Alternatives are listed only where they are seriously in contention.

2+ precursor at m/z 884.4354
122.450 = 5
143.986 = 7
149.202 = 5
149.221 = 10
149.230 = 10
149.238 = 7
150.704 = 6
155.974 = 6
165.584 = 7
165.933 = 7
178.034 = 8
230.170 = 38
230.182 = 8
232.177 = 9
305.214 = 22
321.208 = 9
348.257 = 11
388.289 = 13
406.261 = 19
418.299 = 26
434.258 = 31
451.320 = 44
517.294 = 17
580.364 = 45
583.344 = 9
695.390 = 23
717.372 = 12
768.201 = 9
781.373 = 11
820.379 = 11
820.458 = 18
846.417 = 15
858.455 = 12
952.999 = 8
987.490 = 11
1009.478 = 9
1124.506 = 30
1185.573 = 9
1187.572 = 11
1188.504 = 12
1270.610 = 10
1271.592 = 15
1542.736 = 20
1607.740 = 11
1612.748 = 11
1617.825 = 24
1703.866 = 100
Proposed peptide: [TMTpro]-EM[Oxidation]AEEYDEK[TMTpro]
Assignment confidence: near certain
Competing matches: none
PTMs: a TMTpro tag on the N-terminus, oxidation on M2 and a TMTpro tag on K9
Formula: C63[13C]14H120N12[15N]4O28S
Theoretical neutral mass: 1766.8530 Da
Error: +1.8 ppm
Explained intensity: 43%
Source protein: Protein DPCD (Dpcd, Q8BPA8)
Protein's organism: Mus musculus
Precursor neutral mass: 1766.856 Da
Order taken from the database: A3-E4
Annotation: 305.214 (whole tag), 406.261 (a1), 434.258 (b1), 451.320 (y1), 517.294 (b2-CH4SO), 580.364 (y2), 695.390 (y3), 717.372 (b4-CH4SO), 781.373 (b4), 846.417 (b5-CH4SO), 858.455 (y4), 987.490 (y5), 1009.478 (b6-CH4SO), 1124.506 (b7-CH4SO), 1187.572 (y7), 1188.504 (b7), 1270.610 (y8-CH4SO)

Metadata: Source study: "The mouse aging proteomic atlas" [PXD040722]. The sample was sourced from Mus musculus. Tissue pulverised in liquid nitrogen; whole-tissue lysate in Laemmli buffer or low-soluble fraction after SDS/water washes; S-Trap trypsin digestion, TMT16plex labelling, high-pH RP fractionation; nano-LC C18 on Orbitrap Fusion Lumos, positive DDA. Sample details: strain: C57BL/6J; genotype: wild type; mixed in run: ages 6, 15, 24 and 30 months. Peptides were generated by digestion with trypsin. Tandem mass spectra were obtained on Orbitrap Fusion Lumos.